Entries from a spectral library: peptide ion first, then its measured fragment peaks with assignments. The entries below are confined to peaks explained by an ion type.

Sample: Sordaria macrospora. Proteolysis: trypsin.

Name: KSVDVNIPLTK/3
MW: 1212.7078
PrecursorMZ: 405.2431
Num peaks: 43
84.080 140 immonium K-NH3
86.097 639 immonium L/I
87.056 99 immonium N
101.108 13 a1
129.102 149 y1-H2O
130.086 39 y1-NH3
147.113 90 y1
159.114 15 internal-SV-CO
183.149 125 internal-IP-CO
187.108 32 internal-SV
187.144 18 internal-LT-CO
198.124 26 b2-H2O
211.144 136 internal-IP
215.102 16 internal-VD
215.139 34 internal-LT
230.150 62 y2-H2O
248.160 365 y2
294.182 18 internal-PLT-H2O
297.192 28 b3-H2O
302.134 31 internal-SVD
312.191 128 internal-PLT
315.201 38 b3
329.145 18 internal-DVN
343.235 19 y3-H2O
361.244 138 y3
401.203 11 internal-SVDV
412.219 94 b4-H2O
413.202 24 b4-NH3
428.215 15 internal-VDVN
430.229 271 b4
440.285 63 y4-H2O
458.296 999 y4
501.301 13 a5
511.288 40 b5-H2O
529.297 169 b5
571.380 56 y5
615.345 23 a6
625.329 30 b6-H2O
626.317 249 b6-NH3
643.340 311 b6
685.422 21 y6
739.396 24 b7-NH3
756.425 13 b7
Confidence in the match: very high, 99%

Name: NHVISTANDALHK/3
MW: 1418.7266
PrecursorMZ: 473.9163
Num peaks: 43
129.102 131 y1-H2O
130.087 107 y1-NH3
147.113 203 y1
185.165 158 internal-VI-CO
186.087 49 internal-AN
213.159 63 internal-VI
230.077 68 internal-ND
234.651 35 y4²⁺
235.083 288 b2-NH3
251.150 128 internal-LH
252.109 850 b2
266.161 277 y2-H2O
284.172 522 y2
301.114 105 internal-AND
317.668 59 b6-H2O²⁺
322.187 97 internal-ALH
334.150 161 b3-NH3
340.671 81 y6-NH3²⁺
349.185 94 y6²⁺
351.177 999 b3
397.255 165 y3
437.211 64 internal-DALH
447.237 124 b4-NH3
464.261 596 b4
468.295 368 y4
533.284 405 b5-H2O
551.286 212 b5
565.305 90 y5-H2O
583.318 395 y5
634.331 350 b6-H2O
635.324 74 b6-NH3
652.344 185 b6
679.349 102 y6-H2O
680.337 306 y6-NH3
697.362 783 y6
705.371 136 b7-H2O
723.370 112 b7
751.375 149 y7-NH3
768.396 309 y7
852.415 36 y8-NH3
869.437 102 y8
956.485 207 y9
1023.497 37 b10
Confidence in the match: very high, 99%